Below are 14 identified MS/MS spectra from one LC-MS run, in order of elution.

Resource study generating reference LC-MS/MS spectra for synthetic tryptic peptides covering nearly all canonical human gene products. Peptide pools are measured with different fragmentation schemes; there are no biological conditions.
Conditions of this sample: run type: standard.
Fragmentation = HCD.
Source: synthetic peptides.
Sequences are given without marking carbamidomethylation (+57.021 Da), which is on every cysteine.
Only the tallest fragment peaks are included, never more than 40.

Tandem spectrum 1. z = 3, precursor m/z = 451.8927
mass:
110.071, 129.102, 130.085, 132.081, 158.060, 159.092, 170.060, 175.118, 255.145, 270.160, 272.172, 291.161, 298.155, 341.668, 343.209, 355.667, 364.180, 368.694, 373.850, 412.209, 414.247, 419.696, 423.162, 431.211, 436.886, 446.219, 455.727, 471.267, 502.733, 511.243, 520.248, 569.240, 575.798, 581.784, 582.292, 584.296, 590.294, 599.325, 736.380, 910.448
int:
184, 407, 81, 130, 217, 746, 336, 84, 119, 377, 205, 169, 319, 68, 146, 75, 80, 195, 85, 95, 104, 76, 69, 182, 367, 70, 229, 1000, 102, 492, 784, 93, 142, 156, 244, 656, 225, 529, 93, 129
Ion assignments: y_1 175.118 | y_2 272.172 | y_3 343.209 | y_4 414.247 | y_5 471.267 | y_6 599.325 | y_7 736.380 | y_7^2+ 368.694 | y_8^2+ 412.209 | y_9 910.448 | y_9^2+ 455.727 | y_10^2+ 520.248 | y_11^2+ 584.296 | y_2-17 255.145 | y_6-17 582.292 | y_10-18^2+ 511.243 | b_2-17 298.155 | precursor-17^3+ 446.219 | imm. H 110.071 | imm. W 159.092
Peptide matches:
  WKESSHQGAAPR, very high, 99%

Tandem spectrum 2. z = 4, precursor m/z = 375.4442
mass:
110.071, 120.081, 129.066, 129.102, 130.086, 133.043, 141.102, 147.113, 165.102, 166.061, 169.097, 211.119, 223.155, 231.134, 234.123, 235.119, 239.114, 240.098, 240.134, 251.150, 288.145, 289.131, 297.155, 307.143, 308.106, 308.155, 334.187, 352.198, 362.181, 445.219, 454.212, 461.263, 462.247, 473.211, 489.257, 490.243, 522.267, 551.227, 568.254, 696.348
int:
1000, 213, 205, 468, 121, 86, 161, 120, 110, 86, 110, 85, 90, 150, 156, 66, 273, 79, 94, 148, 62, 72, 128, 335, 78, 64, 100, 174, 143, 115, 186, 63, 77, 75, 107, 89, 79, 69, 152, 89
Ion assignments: y_1 147.113 | y_2 307.143 | y_3 454.212 | y_4 568.254 | y_5 696.348 | y_1-18 129.102 | y_1-17 130.086 | y_2-18 289.131 | y_4-17 551.227 | b_2-18 239.114 | b_2-17 240.098 | b_3-18 352.198 | b_4-18 489.257 | b_4-17 490.243 | internal-PA-28 141.102 | internal-PA 169.097 | internal-LH-28 223.155 | internal-HP 235.119 | internal-LH 251.150 | internal-PAQ 297.155 | internal-FC 308.106 | imm. H 110.071 | imm. F 120.081 | imm. C(cam) 133.043
Peptide matches:
  QQLHPAQKNFCK, high, 90%

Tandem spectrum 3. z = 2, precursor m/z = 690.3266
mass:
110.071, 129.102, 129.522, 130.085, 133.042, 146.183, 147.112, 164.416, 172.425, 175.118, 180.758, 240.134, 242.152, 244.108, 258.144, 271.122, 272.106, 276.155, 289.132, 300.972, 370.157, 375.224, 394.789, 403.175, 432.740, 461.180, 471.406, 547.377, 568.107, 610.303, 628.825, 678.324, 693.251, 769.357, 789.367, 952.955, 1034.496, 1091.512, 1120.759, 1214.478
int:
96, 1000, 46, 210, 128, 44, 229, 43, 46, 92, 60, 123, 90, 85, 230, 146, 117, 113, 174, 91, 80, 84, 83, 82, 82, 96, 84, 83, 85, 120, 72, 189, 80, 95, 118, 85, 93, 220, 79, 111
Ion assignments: y_1 147.112 | y_2 276.155 | y_3 375.224 | y_6 678.324 | y_9 1034.496 | y_10 1091.512 | y_11^2+ 610.303 | b_2 289.132 | b_4 461.180 | b_7 789.367 | y_1-18 129.102 | y_1-17 130.085 | y_2-18 258.144 | b_2-18 271.122 | b_2-17 272.106 | a_1 133.042
Peptide matches:
  CKGDLQSTDVEK, very high, 99%

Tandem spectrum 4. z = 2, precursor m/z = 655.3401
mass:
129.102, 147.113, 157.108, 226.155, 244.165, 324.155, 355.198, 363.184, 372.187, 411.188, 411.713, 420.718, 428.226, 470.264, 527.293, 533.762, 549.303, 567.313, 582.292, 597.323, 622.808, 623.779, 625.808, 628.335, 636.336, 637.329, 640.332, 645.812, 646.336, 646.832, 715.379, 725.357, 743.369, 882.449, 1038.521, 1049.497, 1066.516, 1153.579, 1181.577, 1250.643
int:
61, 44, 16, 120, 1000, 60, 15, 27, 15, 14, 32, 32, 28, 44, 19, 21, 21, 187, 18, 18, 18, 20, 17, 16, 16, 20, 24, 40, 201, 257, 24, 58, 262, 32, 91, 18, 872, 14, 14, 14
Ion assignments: y_1 147.113 | y_2 244.165 | y_4 470.264 | y_5 567.313 | y_8 882.449 | y_11 1153.579 | b_4 428.226 | b_5 527.293 | b_7 743.369 | b_7^2+ 372.187 | b_8^2+ 420.718 | b_10 1066.516 | b_10^2+ 533.762 | b_11^2+ 582.292 | y_1-18 129.102 | y_2-18 226.155 | y_3-18 355.198 | y_5-18 549.303 | y_6-18 636.336 | b_7-18 725.357 | b_7-18^2+ 363.184 | b_8-18^2+ 411.713 | b_10-17 1049.497 | a_10 1038.521 | precursor-18^2+ 646.336 | precursor-17^2+ 646.832 | internal-PPE 324.155 | internal-ESPP 411.188
Peptide matches:
  RAAEVESPPEPK, very high, 99%

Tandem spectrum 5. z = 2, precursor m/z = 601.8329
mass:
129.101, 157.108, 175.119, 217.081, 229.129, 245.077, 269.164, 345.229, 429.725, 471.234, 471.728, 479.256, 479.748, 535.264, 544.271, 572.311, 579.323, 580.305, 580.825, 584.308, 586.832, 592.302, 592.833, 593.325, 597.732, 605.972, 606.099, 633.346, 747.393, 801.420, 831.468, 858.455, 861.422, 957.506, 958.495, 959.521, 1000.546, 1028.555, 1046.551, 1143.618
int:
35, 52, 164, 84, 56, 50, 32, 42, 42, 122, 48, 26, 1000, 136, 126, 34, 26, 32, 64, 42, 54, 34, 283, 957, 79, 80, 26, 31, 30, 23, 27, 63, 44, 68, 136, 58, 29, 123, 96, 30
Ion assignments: y_1 175.119 | y_3 345.229 | y_9 831.468 | y_10 959.521 | y_11 1046.551 | b_8 801.420 | b_9 858.455 | b_9^2+ 429.725 | b_10 957.506 | b_10^2+ 479.256 | b_11 1028.555 | y_1-18 157.108 | y_2-17 229.129 | a_11 1000.546 | precursor-18^2+ 592.833 | precursor-17^2+ 593.325
Peptide matches:
  RSQASLSAGVAR, very high, 99%

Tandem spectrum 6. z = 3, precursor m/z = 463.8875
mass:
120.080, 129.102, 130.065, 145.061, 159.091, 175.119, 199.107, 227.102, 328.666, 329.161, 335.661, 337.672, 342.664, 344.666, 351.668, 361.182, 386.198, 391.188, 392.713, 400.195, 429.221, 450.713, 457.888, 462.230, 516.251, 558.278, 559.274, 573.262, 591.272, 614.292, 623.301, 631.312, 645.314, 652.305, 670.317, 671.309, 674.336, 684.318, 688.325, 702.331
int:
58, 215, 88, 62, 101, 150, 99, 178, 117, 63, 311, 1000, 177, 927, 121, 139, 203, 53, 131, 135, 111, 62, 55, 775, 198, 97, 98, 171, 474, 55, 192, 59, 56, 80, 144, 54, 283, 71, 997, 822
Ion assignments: y_1 175.119 | y_3 361.182 | y_4 462.230 | y_5 591.272 | y_6 688.325 | y_6^2+ 344.666 | y_9^2+ 559.274 | y_10^2+ 623.301 | b_2 145.061 | b_4 429.221 | b_5 516.251 | b_6 702.331 | b_6^2+ 351.668 | b_7^2+ 400.195 | y_5-18 573.262 | y_6-18 670.317 | y_6-18^2+ 335.661 | y_10-18^2+ 614.292 | b_6-18 684.318 | b_6-18^2+ 342.664 | b_7-18^2+ 391.188 | a_6 674.336 | precursor-18^3+ 457.888 | internal-PE-28 199.107 | internal-PE 227.102 | internal-QRSW 558.278 | imm. W 159.091
Peptide matches:
  GSQRSWPETADR, very high, 99%

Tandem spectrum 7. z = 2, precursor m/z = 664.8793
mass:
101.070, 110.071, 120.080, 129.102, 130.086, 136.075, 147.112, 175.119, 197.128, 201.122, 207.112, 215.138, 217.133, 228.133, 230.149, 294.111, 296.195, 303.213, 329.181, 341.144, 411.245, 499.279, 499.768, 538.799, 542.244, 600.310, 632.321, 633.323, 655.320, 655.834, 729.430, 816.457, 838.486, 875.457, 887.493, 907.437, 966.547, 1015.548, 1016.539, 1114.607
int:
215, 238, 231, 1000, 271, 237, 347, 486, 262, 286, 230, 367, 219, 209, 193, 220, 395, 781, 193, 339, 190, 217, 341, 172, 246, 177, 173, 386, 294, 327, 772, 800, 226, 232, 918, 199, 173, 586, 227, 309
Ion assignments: y_1 175.119 | y_2 303.213 | y_6 729.430 | y_7 816.457 | y_8 887.493 | y_9 1015.548 | y_10 1114.607 | b_2 215.138 | y_9-18^2+ 499.279 | y_9-17^2+ 499.768 | b_2-18 197.128 | b_3-18 296.195 | internal-TV 201.122 | internal-VQ 228.133 | internal-TVQ 329.181 | imm. Q 101.070
Peptide matches:
  ITVQASPTLDKR, very high, 99%

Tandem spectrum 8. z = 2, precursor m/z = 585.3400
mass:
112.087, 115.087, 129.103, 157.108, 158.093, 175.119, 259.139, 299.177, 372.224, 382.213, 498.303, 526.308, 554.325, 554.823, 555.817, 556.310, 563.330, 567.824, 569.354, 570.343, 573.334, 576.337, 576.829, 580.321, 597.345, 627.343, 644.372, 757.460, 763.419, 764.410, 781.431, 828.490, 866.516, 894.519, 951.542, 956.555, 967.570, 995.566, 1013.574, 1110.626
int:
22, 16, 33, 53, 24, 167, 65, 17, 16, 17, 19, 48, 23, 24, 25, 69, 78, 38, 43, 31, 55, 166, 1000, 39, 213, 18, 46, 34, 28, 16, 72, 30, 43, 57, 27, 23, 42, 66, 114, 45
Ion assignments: y_1 175.119 | y_5 573.334 | y_6 644.372 | y_7 757.460 | y_8 828.490 | y_10 956.555 | y_11 1013.574 | b_6 526.308 | b_7 597.345 | b_7^2+ 299.177 | b_9 781.431 | b_10 894.519 | b_11 995.566 | y_1-18 157.108 | y_1-17 158.093 | y_2-17 259.139 | y_3-17 372.224 | y_5-17 556.310 | y_6-17 627.343 | b_7-17 580.321 | b_9-18 763.419 | b_9-17 764.410 | b_9-18^2+ 382.213 | a_7 569.354 | a_10 866.516 | a_11 967.570 | precursor-18^2+ 576.337 | precursor-17^2+ 576.829 | imm. R-17 112.087
Peptide matches:
  RGGAALAPSLTR, very high, 99%

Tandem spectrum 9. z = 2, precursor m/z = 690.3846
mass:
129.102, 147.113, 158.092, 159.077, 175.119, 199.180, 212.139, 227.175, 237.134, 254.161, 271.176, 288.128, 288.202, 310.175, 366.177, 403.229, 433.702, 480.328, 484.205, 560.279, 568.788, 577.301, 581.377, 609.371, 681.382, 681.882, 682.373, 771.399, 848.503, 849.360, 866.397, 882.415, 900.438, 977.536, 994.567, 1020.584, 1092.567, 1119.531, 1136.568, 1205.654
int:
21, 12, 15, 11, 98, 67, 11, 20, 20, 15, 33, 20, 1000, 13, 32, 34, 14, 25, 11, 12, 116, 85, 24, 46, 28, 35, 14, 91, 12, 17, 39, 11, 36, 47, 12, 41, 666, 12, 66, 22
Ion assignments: y_1 175.119 | y_2 288.202 | y_3 403.229 | y_7 771.399 | y_8 900.438 | y_10^2+ 577.301 | b_2 227.175 | b_4 480.328 | b_5 609.371 | b_8 848.503 | b_9 977.536 | b_10 1092.567 | b_11 1205.654 | y_1-17 158.092 | y_2-17 271.176 | y_10-17 1136.568 | y_10-17^2+ 568.788 | a_2 199.180 | a_5 581.377 | precursor-18^2+ 681.382 | internal-PR 254.161 | internal-PAAED 484.205 | precursor-18^2+ 13C 681.882
Peptide matches:
  LLPREPAAEDLR, very high, 99%

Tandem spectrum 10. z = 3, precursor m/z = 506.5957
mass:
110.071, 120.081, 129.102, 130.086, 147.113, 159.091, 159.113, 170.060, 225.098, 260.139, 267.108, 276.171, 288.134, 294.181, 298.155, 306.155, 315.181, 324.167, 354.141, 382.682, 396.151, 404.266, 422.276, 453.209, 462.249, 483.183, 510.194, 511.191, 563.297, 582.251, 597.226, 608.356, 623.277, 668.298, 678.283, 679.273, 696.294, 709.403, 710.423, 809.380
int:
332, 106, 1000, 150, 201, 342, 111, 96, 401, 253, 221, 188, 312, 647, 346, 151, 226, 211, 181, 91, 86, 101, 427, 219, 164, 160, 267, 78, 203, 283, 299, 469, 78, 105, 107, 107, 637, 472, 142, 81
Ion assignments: y_1 147.113 | y_2 294.181 | y_3 422.276 | y_4 608.356 | y_5 709.403 | b_3 324.167 | b_4 453.209 | b_5 582.251 | b_6 696.294 | b_7 809.380 | y_1-18 129.102 | y_1-17 130.086 | y_2-18 276.171 | y_3-18 404.266 | b_3-18 306.155 | b_6-18 678.283 | b_6-17 679.273 | a_2 159.113 | a_6 668.298 | internal-SH 225.098 | internal-TW-28 260.139 | internal-HE 267.108 | internal-TW 288.134 | internal-WK 315.181 | internal-SHE 354.141 | internal-HEE 396.151 | internal-WKF 462.249 | internal-SHEE 483.183 | internal-HEEN 510.194 | internal-TWKF 563.297 | imm. H 110.071 | imm. F 120.081 | imm. W 159.091
Peptide matches:
  VSHEENITWKFK, very high, 99%

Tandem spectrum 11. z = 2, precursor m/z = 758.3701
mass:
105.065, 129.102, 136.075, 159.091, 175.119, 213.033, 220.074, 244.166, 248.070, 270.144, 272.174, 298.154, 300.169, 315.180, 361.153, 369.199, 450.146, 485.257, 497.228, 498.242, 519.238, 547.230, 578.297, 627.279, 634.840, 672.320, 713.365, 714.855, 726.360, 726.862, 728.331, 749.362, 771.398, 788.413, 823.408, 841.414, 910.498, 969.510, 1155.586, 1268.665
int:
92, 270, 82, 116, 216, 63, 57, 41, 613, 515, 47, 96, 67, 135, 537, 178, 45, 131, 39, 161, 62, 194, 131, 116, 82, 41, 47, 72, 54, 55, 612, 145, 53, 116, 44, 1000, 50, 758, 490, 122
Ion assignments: y_1 175.119 | y_3 369.199 | y_4 498.242 | y_5 627.279 | y_6 728.331 | y_7 841.414 | y_8 969.510 | y_8^2+ 485.257 | y_9 1155.586 | y_9^2+ 578.297 | y_10 1268.665 | y_10^2+ 634.840 | y_11^2+ 714.855 | b_2 248.070 | b_3 361.153 | b_4 547.230 | b_6 788.413 | y_7-18 823.408 | a_2 220.074 | a_4 519.238 | precursor-18^2+ 749.362 | internal-LW-28 272.174 | internal-LW 300.169 | internal-WK 315.180 | imm. W 159.091
Peptide matches:
  SCLWKLTEEGHR, very high, 99%

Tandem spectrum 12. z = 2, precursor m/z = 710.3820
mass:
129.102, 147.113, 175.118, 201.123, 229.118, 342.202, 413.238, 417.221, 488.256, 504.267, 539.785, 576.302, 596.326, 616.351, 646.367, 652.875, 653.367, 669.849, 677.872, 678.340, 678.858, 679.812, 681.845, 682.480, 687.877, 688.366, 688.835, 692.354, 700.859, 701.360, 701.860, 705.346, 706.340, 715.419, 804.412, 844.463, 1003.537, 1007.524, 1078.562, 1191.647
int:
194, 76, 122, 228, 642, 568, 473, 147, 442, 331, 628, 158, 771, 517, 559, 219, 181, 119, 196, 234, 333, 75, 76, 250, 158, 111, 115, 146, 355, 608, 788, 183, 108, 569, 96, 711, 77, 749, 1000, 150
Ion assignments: y_1 175.118 | y_3 417.221 | y_4 488.256 | y_5 616.351 | y_6 715.419 | y_7 844.463 | y_8 1007.524 | y_8^2+ 504.267 | y_9 1078.562 | y_9^2+ 539.785 | y_10 1191.647 | y_10^2+ 596.326 | b_2 229.118 | b_3 342.202 | b_4 413.238 | b_5 576.302 | b_6 705.346 | b_7 804.412 | b_9 1003.537 | a_2 201.123
Peptide matches:
  DLIAYEVKANQR, very high, 99%

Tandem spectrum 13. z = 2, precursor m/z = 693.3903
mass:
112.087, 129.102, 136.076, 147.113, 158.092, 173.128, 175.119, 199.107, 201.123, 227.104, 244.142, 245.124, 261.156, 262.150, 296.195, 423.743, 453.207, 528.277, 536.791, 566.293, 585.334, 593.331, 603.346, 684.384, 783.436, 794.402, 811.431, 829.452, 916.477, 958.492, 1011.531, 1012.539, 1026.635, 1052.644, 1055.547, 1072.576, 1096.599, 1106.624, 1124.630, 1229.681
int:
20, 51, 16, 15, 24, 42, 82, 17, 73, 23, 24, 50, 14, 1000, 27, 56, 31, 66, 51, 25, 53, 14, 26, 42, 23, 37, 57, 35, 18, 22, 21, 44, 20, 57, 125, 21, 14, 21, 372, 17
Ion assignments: y_1 175.119 | y_2 262.150 | y_5 603.346 | y_7^2+ 423.743 | y_9 1072.576 | y_9^2+ 536.791 | y_10^2+ 593.331 | b_2 201.123 | b_7 783.436 | b_10 1124.630 | y_1-17 158.092 | y_2-18 244.142 | y_2-17 245.124 | y_5-18 585.334 | y_7-17 829.452 | y_8-17 958.492 | y_9-17 1055.547 | y_9-17^2+ 528.277 | b_3-18 296.195 | b_10-18 1106.624 | a_2 173.128 | precursor-18^2+ 684.384 | internal-PE-28 199.107 | internal-PE 227.104 | imm. R-17 112.087
Peptide matches:
  LSIPESRLLDSR, very high, 99%

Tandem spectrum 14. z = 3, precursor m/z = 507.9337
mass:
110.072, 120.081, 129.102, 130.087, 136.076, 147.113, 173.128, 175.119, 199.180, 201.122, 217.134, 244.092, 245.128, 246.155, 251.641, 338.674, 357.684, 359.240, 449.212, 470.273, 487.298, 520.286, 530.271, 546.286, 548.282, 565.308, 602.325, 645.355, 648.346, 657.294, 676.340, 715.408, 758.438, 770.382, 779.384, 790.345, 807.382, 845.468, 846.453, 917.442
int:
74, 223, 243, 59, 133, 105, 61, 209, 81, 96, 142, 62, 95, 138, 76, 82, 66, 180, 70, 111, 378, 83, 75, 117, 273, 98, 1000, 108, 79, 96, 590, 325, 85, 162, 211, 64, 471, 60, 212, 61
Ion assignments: y_1 175.119 | y_2 246.155 | y_3 359.240 | y_4 487.298 | y_5 602.325 | y_6 715.408 | y_7 846.453 | b_3 449.212 | b_4 548.282 | b_5 676.340 | b_5^2+ 338.674 | b_6 807.382 | y_4-17 470.273 | b_4-18 530.271 | a_4 520.286 | a_5 648.346 | a_6 779.384 | internal-DQ 244.092 | imm. Y 136.076
Peptide matches:
  ERYVQMLDQIAR, very high, 99%